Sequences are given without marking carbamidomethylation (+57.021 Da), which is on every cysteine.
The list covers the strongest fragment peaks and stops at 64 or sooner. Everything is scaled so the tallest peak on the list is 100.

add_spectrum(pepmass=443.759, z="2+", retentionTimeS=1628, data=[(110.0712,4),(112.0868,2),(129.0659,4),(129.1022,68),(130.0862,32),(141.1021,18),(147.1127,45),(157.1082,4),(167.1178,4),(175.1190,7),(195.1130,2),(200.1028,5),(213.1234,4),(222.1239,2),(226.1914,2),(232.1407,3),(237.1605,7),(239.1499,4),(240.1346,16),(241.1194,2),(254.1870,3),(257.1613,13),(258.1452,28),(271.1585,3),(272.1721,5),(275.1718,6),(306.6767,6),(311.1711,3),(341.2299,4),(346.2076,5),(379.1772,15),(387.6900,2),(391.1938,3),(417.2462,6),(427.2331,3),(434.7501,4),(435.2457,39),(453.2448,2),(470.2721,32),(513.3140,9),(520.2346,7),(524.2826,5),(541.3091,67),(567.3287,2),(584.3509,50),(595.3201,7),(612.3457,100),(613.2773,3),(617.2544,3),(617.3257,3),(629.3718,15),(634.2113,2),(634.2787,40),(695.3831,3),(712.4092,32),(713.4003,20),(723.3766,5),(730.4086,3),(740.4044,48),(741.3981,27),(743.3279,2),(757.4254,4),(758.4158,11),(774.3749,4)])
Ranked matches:
1) RIAEAAQK, near certain, 99%
Modified residues: none
Theoretical neutral mass: 885.5032 Da
Intensity explained: 71%
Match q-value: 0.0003
Precursor neutral mass: 885.503 Da
Annotation: 147.1127 y1; 275.1718 y2; 346.2076 y3; 417.2462 y4; 617.3257 y6; 730.4086 y7; 341.2299 b3; 470.2721 b4; 541.3091 b5; 271.1585 b5^2+; 612.3457 b6; 306.6767 b6^2+; 740.4044 b7; 129.1022 y1-H2O; 130.0862 y1-NH3; 257.1613 y2-H2O; 258.1452 y2-NH3; 453.2448 b4-NH3; 524.2826 b5-NH3; 595.3201 b6-NH3; 723.3766 b7-NH3; 513.3140 a5; 584.3509 a6; 712.4092 a7; 434.7501 prec-H2O^2+; 435.2457 prec-NH3^2+; 200.1028 internal-AQ; 112.0868 immonium R-NH3

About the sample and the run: Cleaved with trypsin. The mass spectrometer used was Orbitrap Exploris 480, with HCD as the fragmentation method.